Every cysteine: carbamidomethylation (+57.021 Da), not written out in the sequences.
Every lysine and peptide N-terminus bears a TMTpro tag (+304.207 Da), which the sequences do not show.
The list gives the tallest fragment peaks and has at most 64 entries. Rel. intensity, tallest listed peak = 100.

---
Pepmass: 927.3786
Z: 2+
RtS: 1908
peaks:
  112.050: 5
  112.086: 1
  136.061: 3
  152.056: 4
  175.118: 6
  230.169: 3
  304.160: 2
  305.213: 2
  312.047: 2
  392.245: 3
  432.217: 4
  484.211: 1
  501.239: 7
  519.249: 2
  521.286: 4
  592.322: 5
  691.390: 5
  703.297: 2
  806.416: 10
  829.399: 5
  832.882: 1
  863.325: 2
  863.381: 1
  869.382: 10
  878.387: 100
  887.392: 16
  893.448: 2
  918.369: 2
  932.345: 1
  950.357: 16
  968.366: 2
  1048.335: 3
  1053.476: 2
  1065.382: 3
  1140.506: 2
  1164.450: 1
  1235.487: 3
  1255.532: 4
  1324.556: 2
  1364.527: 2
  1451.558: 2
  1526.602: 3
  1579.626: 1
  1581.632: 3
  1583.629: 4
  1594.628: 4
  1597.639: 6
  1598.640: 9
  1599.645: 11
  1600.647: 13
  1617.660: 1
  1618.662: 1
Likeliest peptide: SEAVDSCSDS[Phospho]QER
Est. probability: 0.98
Modifications: phosphorylation on S10
Calculated monoisotopic mass: 1852.7471 Da
Explained intensity: 63%
Bonds covered: 12 of 12
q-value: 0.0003
Identified fragments: imm(R-NH3) (112.086), y1 (175.118), y2 (304.160), whole tag (305.213), b1 (392.245), y3 (432.217), y4-H3PO4 (501.239), b2 (521.286), b3 (592.322), b4 (691.390), y6-H3PO4 (703.297), b5 (806.416), y7-H3PO4 (863.325), parent-H3PO4++ (878.387), b6 (893.448), parent-H2O++ (918.369), y8-H3PO4 (950.357), y8 (1048.335), b7 (1053.476), y9-H3PO4 (1065.382), b8 (1140.506), y10-H3PO4 (1164.450), y11-H3PO4 (1235.487), b9 (1255.532), b10-H3PO4 (1324.556), y12-H3PO4 (1364.527)

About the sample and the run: Protease used: trypsin. Acquired with HCD fragmentation.